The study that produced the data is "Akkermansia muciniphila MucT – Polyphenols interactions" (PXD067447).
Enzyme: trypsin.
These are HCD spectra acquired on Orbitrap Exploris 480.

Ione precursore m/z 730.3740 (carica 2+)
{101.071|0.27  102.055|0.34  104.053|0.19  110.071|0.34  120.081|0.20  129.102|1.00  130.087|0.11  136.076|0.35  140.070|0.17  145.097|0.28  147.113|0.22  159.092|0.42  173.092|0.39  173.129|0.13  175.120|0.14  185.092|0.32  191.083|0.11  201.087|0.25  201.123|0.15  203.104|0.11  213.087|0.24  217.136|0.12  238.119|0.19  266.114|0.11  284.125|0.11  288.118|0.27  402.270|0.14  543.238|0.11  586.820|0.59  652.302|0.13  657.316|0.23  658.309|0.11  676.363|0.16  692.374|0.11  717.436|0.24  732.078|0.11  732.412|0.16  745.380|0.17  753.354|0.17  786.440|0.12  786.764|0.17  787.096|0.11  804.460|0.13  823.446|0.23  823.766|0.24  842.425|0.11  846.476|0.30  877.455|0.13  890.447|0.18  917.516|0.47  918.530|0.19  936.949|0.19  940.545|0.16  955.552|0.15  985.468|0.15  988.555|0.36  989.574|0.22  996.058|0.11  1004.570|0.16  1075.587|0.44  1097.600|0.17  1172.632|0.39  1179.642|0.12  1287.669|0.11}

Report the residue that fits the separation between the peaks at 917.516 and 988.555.
Gap of 71.039 observed, consistent with residue mass 71.037 for alanine (A).

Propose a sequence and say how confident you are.
TADPSAAEAMIAAIK
Estimated confidence: 90%

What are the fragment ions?
y1-H2O at 129.102; y12²⁺ at 586.820; y9 at 917.516; y11 at 1075.587; y12 at 1172.632; b2 at 173.092; y10 at 988.555; immonium E at 102.055; y8 at 846.476; a2 at 145.097; b3 at 288.118; y7 at 717.436; y1 at 147.113; immonium M at 104.053; y4 at 402.270; internal ADP at 284.125; b6 at 543.238; y13 at 1287.669; y1-NH3 at 130.087

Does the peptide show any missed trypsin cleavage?
Missed sites: 0.

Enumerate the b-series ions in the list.
b2, b3 and b6.

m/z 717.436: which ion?
Ion: y7. m/z: 717.436. Corresponds to the last 7 residues (AMIAAIK), charge 1+.